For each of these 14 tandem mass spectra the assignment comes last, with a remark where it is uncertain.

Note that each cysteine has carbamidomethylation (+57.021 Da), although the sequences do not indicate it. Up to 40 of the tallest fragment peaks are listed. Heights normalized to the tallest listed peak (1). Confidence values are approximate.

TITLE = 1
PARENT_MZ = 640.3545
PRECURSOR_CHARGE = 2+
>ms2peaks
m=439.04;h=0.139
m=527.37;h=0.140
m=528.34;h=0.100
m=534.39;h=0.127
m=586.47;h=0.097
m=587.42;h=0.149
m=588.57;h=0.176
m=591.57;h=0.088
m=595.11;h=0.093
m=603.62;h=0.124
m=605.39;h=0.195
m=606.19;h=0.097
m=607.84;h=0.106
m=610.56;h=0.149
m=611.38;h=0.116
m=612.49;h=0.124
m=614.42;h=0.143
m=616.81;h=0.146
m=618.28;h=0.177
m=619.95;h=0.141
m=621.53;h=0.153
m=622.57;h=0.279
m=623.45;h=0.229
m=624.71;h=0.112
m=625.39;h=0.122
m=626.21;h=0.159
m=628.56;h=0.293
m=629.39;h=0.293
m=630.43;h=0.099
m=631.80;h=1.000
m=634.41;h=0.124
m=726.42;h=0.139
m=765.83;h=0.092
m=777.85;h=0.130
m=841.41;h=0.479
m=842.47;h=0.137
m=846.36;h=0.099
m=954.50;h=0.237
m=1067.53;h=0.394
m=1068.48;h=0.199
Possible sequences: no reliable match

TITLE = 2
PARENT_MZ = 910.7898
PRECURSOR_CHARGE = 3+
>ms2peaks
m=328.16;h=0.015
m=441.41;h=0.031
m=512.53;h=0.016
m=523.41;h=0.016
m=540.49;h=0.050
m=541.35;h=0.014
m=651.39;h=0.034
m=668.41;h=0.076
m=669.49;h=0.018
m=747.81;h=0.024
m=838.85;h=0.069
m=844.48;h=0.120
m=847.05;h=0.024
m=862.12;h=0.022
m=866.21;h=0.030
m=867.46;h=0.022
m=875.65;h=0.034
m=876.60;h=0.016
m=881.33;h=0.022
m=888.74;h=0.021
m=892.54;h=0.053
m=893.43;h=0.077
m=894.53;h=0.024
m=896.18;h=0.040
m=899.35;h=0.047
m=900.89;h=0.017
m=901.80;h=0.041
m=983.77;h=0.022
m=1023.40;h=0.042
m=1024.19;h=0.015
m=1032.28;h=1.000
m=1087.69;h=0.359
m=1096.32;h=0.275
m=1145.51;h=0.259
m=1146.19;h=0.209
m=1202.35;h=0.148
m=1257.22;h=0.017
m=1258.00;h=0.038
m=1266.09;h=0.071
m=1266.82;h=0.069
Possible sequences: none found

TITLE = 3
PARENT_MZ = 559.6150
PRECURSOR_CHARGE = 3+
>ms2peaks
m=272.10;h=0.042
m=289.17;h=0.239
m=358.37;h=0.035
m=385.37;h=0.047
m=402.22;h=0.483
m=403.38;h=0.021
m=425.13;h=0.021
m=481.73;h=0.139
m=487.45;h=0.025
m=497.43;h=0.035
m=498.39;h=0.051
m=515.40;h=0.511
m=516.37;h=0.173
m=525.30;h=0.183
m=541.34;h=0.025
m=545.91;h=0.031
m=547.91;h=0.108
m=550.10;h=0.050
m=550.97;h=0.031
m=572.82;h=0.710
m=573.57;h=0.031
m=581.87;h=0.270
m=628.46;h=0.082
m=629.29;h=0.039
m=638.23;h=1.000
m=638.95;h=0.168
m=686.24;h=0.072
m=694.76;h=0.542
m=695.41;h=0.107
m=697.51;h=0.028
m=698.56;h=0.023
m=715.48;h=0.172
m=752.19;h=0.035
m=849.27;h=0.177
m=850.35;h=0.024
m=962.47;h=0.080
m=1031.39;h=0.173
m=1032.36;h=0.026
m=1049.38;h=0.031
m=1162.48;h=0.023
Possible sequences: unidentified

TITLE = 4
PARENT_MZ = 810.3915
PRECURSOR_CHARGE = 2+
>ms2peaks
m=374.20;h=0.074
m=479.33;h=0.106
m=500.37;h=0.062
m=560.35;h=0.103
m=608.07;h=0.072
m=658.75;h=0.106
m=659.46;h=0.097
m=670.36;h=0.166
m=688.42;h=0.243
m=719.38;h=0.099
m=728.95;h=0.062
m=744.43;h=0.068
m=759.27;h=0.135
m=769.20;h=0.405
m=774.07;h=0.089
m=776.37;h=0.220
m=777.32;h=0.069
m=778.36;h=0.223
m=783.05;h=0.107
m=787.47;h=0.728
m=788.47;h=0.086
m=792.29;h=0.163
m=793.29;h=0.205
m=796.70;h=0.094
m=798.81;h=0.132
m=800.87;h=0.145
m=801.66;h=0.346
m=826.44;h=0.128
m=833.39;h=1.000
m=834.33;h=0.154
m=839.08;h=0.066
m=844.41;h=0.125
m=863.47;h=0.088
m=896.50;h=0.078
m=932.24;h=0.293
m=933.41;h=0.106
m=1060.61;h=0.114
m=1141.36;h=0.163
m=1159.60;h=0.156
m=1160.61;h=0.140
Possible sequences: no peptide assigned

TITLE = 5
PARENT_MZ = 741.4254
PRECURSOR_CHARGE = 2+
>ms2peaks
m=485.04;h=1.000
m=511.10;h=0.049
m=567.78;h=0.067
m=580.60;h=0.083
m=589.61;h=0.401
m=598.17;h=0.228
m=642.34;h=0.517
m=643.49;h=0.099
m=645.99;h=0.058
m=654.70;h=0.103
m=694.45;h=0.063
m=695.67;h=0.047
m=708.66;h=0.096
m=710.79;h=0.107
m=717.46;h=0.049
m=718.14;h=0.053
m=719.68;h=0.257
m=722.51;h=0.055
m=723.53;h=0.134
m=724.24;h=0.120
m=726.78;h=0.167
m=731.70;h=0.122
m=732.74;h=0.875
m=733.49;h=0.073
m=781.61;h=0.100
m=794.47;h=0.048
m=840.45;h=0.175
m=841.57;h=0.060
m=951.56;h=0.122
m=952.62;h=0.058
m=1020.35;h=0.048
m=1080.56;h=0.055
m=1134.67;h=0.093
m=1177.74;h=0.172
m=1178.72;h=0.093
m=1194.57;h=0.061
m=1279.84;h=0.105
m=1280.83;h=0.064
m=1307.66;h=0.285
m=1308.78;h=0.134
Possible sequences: no reliable match

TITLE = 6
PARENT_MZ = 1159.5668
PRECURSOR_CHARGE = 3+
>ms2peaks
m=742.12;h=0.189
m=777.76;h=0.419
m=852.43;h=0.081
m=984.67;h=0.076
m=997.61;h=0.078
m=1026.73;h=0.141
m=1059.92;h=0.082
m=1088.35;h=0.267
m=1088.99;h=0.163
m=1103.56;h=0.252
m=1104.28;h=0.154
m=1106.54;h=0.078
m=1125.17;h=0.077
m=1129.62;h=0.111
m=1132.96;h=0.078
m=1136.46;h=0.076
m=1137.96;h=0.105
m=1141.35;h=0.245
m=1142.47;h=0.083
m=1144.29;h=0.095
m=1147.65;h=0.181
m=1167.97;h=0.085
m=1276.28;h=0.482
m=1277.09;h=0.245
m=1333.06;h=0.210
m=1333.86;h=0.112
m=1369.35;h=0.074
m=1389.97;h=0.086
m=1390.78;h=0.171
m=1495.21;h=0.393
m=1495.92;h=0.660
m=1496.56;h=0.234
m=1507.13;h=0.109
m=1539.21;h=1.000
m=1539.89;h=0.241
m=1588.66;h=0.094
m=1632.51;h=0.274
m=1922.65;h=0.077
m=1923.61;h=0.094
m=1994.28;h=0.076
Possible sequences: not identified

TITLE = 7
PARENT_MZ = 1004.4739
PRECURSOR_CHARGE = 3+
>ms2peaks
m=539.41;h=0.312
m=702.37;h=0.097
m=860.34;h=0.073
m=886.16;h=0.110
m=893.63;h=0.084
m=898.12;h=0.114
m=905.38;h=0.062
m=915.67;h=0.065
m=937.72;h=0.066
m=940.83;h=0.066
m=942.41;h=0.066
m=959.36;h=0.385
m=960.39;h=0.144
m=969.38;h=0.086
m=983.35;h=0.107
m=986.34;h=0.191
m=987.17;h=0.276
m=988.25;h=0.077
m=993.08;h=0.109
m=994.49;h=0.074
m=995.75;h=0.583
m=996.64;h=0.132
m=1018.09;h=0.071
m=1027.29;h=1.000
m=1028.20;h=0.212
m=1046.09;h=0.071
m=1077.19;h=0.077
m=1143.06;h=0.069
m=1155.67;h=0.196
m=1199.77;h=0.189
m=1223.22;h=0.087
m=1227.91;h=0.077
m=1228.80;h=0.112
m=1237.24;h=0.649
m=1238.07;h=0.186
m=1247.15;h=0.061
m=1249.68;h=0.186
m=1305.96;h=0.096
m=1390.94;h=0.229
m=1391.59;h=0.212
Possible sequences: no peptide assigned

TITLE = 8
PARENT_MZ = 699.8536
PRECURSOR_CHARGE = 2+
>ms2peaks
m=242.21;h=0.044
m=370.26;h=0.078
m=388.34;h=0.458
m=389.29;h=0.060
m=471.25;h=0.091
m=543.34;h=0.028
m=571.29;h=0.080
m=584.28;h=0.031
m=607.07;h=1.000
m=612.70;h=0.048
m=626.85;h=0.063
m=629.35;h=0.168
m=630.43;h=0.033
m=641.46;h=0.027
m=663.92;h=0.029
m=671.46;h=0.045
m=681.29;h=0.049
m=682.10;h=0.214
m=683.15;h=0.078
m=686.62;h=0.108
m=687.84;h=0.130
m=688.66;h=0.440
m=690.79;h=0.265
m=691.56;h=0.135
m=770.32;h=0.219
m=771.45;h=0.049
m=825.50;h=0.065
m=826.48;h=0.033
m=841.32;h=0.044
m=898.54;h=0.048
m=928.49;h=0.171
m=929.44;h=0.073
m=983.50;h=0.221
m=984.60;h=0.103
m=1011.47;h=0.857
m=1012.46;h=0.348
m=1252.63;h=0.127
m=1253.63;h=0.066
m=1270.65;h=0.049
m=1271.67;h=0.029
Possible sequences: {"GAP(+15.99)GERGP(+15.99)SGLAGP(+15.99)K": 0.99}
Ions assigned: 370.26 y4-18, 388.34 y4, 389.29 y4 M+1, 584.28 b6, 641.46 b7, 671.46 y14^2, 690.79 precursor-18^2, 841.32 b9, 898.54 b10, 983.50 a11, 1011.47 b11, 1012.46 b11 M+1, 1252.63 b14, 1270.65 y13, 1271.67 y13 M+1

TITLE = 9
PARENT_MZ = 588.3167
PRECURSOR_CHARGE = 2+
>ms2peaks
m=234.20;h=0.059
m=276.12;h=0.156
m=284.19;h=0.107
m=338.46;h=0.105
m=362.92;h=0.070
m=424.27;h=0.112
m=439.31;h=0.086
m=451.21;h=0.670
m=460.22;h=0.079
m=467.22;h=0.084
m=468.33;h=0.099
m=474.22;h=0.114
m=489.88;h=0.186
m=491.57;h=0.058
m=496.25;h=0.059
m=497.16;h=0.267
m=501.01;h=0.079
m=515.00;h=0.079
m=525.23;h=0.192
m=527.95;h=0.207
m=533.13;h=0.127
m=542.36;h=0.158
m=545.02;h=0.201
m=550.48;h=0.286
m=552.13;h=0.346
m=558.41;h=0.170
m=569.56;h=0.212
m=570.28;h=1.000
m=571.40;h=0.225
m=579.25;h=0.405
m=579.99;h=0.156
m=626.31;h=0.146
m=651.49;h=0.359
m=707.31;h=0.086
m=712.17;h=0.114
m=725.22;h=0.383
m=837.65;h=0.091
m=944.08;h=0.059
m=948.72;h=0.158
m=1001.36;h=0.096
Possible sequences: {"(-17.03)-QINWTVLYR": 0.99}
Ions assigned: 451.21 y3, 525.23 b4, 533.13 y8^2 or y4-17, 550.48 y4, 579.25 precursor-18^2, 626.31 b5, 651.49 y5, 707.31 b6-18, 725.22 b6, 837.65 y6, 1001.36 b8

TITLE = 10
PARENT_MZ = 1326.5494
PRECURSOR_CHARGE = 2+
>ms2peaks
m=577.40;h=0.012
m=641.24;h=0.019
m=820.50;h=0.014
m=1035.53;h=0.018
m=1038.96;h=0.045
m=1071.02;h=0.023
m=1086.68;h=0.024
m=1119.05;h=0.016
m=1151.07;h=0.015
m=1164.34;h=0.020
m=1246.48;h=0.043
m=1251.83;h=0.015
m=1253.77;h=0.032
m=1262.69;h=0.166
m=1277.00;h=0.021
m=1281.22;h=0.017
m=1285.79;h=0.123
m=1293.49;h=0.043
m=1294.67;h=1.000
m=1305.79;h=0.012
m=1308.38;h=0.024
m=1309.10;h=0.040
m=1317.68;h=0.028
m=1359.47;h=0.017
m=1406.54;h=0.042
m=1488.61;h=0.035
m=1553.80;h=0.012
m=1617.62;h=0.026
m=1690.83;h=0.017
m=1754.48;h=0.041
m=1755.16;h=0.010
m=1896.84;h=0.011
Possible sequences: unassigned

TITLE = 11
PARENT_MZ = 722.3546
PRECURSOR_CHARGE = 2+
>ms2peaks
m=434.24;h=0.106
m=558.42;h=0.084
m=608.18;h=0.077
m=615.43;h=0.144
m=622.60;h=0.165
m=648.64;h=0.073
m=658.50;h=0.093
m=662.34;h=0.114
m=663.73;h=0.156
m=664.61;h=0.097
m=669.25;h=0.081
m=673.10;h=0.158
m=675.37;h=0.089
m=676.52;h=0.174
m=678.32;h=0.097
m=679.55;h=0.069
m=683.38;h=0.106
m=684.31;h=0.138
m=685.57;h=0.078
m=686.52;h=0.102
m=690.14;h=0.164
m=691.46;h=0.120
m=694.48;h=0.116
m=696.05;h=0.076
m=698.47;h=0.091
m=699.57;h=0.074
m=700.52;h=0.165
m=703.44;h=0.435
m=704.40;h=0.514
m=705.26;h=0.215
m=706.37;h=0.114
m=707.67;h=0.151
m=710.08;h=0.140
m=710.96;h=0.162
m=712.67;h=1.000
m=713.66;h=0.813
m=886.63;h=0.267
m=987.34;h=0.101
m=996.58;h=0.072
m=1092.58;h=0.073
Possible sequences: unidentified

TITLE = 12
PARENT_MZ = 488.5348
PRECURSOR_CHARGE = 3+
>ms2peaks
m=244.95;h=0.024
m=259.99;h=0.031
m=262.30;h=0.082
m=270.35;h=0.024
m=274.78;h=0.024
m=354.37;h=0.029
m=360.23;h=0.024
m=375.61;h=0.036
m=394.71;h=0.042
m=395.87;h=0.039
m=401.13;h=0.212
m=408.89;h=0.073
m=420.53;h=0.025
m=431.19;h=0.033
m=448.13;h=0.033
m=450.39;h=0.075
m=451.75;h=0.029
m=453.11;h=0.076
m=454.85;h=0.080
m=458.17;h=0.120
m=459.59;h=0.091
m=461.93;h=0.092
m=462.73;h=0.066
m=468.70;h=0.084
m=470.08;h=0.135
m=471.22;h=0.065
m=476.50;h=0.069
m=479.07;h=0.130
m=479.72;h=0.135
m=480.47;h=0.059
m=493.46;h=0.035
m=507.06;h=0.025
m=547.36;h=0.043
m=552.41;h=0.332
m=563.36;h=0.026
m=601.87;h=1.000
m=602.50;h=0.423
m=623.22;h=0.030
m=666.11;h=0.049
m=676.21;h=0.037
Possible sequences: unknown

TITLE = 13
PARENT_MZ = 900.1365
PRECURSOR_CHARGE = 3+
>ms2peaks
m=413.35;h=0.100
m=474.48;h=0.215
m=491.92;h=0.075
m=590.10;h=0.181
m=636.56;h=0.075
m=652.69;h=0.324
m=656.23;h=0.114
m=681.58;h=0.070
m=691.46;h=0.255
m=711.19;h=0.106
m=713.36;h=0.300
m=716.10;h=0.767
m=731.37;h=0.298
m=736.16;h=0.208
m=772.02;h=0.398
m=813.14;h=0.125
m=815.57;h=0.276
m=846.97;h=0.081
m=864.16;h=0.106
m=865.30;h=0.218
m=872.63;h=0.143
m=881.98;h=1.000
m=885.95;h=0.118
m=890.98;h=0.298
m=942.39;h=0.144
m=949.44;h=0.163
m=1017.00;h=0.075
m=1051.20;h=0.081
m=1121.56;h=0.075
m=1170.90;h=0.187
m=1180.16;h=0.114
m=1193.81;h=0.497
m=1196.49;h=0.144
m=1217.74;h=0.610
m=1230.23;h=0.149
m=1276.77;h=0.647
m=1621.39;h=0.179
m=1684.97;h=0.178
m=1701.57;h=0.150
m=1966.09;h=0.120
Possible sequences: no reliable match

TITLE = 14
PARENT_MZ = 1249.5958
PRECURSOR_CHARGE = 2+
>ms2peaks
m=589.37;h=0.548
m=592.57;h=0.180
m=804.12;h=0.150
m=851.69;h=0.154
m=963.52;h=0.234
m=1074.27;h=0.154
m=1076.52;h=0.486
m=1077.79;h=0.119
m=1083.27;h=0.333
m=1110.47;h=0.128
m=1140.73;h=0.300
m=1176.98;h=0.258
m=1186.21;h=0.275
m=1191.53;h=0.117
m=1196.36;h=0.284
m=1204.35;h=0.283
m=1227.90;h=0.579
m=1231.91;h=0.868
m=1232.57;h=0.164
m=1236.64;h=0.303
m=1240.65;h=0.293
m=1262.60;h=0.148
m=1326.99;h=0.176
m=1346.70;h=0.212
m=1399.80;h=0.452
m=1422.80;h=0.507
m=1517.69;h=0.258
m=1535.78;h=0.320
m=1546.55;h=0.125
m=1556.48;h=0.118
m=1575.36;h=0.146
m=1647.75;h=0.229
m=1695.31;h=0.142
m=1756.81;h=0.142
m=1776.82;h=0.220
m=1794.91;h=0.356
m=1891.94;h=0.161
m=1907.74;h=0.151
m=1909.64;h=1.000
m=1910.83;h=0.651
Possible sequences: no confident match

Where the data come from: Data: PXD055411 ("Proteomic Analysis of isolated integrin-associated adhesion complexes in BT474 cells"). The origin of the sample is Homo sapiens. Which instrument? LTQ FT. The fragment scans are low resolution (about ±0.5 m/z).